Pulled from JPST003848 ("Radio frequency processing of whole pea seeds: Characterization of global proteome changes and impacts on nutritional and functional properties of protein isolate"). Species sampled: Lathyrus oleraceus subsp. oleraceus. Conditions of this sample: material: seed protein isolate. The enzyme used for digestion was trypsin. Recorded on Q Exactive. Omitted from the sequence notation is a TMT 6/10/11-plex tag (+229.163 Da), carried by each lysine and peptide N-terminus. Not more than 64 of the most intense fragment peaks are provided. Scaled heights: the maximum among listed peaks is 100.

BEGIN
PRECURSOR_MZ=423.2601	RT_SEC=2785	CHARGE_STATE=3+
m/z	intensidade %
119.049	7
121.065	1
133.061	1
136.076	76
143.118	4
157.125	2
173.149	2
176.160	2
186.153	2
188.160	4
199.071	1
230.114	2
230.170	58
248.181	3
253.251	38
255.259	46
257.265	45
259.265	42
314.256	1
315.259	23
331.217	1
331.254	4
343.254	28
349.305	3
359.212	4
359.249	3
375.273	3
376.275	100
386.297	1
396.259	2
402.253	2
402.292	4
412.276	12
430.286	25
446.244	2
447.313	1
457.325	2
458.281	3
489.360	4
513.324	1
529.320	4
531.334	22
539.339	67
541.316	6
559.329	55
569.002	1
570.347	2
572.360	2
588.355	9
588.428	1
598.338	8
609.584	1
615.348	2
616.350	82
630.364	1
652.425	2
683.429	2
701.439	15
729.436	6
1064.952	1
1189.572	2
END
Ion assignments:
376.275: y1
616.350: b4
136.076: immonium Y
539.339: y2
230.170: tag ion
559.329: b3
343.254: b1
430.286: b2
315.259: a1
531.334: a3
701.439: a5
412.276: b2-H2O
588.355: a4
598.338: b4-H2O
541.316: b3-H2O
729.436: b5
402.292: a2
359.249: y1-NH3
652.425: y3
Leading candidate: ISEGLYK, confident
Elemental formula: C53[13C]8H100N10[15N]2O16
Error: -0.4 ppm
Explained intensity: 70%
Cleavages seen: 6 of 6
Protein: Low-temperature-induced 65 kDa protein (KIW84_012911, A0A9D5BIT4)
Position in protein: 921-927
Neutral mass: 1266.758 Da
Order taken from the database: none